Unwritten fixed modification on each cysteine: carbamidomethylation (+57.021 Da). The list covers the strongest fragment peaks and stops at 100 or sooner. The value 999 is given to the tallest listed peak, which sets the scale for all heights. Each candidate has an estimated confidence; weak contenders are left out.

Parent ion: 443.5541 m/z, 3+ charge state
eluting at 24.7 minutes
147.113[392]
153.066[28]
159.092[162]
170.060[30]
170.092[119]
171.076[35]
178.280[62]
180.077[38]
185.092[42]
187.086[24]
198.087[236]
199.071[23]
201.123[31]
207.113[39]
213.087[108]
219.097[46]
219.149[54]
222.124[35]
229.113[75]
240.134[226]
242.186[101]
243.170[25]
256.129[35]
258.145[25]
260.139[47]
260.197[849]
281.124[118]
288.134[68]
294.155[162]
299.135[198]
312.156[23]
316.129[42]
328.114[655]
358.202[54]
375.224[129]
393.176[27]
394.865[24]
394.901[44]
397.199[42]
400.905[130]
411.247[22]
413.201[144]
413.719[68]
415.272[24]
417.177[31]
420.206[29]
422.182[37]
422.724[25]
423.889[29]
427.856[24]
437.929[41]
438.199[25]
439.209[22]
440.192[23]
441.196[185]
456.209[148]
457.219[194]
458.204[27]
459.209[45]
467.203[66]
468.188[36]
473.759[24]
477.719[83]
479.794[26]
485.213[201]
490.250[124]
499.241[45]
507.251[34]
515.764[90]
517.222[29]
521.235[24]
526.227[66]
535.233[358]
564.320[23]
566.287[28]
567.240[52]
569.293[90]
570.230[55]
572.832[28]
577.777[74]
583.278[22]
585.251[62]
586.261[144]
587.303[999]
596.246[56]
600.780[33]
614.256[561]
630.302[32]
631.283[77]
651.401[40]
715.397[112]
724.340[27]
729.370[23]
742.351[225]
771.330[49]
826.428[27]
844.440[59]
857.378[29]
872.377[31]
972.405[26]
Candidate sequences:
#1 QS[Dehydrated]TWEKPDDLK (likely, 80%)
#2 QST[Dehydrated]WEKPDDLK (unlikely, 5%)
Peak assignments, assuming the first: 147.113 -> y1 | 153.066 -> internal-S[Dehydrated]T-H2O | 159.092 -> immonium W | 170.092 -> a2 | 171.076 -> internal-S[Dehydrated]T | 180.077 -> b2-H2O | 185.092 -> internal-PD-CO | 198.087 -> b2 | 213.087 -> internal-PD | 240.134 -> internal-EK-H2O | 242.186 -> y2-H2O | 243.170 -> y2-NH3 | 258.145 -> internal-EK | 260.139 -> internal-TW-CO | 260.197 -> y2 | 281.124 -> b3-H2O | 288.134 -> internal-TW | 294.155 -> y5++ | 299.135 -> b3 | 316.129 -> internal-WE | 328.114 -> internal-PDD | 358.202 -> y6++ | 375.224 -> y3 | 413.719 -> y7-H2O++ | 417.177 -> internal-TWE | 420.206 -> b7++ | 422.724 -> y7++ | 441.196 -> internal-PDDL | 456.209 -> internal-KPDD | 457.219 -> a4 | 467.203 -> b4-H2O | 468.188 -> b4-NH3 | 477.719 -> b8++ | 485.213 -> b4 | 490.250 -> y4 | 507.251 -> y8-NH3++ | 515.764 -> y8++ | 526.227 -> b9-H2O++ | 535.233 -> b9++ | 566.287 -> y9++ | 569.293 -> y5-H2O | 586.261 -> a5 | 587.303 -> y5 | 596.246 -> b5-H2O | 614.256 -> b5 | 715.397 -> y6 | 724.340 -> b6-H2O | 742.351 -> b6 | 826.428 -> y7-H2O | 844.440 -> y7

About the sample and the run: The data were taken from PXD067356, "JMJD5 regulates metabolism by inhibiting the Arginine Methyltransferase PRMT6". The study covers Homo sapiens and Mus musculus. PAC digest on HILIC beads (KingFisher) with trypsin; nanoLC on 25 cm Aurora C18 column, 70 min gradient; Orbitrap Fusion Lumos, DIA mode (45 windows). Recorded for this sample: genotype: JMJD5 catalytically dead mutant. The protease here was trypsin. Fragmentation by HCD; spectra measured on Orbitrap Fusion Lumos.